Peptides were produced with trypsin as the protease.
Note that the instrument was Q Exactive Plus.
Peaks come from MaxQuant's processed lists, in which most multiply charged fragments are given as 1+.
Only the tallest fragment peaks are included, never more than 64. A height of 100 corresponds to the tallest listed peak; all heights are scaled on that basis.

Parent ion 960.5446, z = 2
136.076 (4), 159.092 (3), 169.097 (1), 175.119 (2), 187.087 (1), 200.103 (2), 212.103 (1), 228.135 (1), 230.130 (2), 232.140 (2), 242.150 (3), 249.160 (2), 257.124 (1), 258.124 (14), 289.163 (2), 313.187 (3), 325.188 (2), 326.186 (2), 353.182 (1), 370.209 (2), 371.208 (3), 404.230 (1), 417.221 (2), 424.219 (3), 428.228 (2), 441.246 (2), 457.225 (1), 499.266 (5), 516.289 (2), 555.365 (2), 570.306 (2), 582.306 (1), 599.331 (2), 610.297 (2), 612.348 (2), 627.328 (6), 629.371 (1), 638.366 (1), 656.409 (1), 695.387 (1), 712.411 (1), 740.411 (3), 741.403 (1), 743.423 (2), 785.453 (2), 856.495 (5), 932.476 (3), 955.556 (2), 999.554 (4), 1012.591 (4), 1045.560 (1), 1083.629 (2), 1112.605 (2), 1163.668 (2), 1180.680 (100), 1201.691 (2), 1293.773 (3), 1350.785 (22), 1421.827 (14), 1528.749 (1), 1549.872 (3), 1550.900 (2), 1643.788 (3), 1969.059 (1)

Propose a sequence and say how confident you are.
AWIQAGLPAGVLNLVQGGR
Conf.: 99%

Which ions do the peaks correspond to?
159.092: immonium W
169.097: PA internal
175.119: y1
200.103: QA internal
228.135: LN internal
230.130: a2
232.140: y2
242.150: IQ internal
257.124: QAG internal
258.124: b2
289.163: y3
313.187: IQA internal
325.188: PAGV internal
370.209: IQAG internal
371.208: b3
417.221: y4
428.228: WIQ internal
499.266: b4
516.289: y5
570.306: b5
599.331: a6
610.297: b6-NH3
612.348: y6-NH3
627.328: b6
629.371: y6
712.411: a7
740.411: b7
743.423: y7
856.495: y8
1012.591: y10
1083.629: y11
1180.680: y12
1293.773: y13
1350.785: y14
1421.827: y15
1549.872: y16

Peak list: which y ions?
y1, y2, y3, y4, y5, y6, y7, y8, y10, y11, y12, y13, y14, y15 and y16.